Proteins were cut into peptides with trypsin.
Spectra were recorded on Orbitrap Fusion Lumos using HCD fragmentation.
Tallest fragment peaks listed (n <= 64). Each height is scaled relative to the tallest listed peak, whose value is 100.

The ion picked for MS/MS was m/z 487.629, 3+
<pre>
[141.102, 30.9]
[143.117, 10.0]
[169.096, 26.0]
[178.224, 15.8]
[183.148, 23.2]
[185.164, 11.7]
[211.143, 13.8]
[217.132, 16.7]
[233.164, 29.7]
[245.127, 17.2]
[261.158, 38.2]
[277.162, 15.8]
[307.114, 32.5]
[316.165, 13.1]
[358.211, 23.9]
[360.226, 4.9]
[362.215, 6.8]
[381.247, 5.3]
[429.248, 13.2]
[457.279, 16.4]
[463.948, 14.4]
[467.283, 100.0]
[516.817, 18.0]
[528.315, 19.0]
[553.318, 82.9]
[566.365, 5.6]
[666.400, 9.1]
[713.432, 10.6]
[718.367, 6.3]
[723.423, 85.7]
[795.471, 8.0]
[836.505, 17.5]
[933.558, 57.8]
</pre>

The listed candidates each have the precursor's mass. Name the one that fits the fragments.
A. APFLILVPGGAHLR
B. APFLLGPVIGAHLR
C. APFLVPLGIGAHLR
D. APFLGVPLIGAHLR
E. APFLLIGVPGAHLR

APFLVPLGIGAHLR, candidate C. A count of matched b and y ions gives 6 for A, 8 for B, 14 for C, 8 for D and 6 for E.

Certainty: very strong, 99%
Assigned peaks: 467.283 [y9++], 723.423 [y7], 553.318 [y5], 933.558 [y9], 261.158 [int FL], 141.102 [a2], 233.164 [int FL-CO], 169.096 [b2], 358.211 [int PFL], 183.148 [int PL-CO], 528.315 [b5], 516.817 [y10++], 836.505 [y8], 245.127 [int PF], 217.132 [int PF-CO], 457.279 [int PFLV], 277.162 [y5++], 463.948 [y13+++], 211.143 [int PL], 429.248 [b4], 316.165 [b3], 666.400 [y6], 795.471 [b8], 362.215 [y7++], 381.247 [int PLGI], 360.226 [int FLV]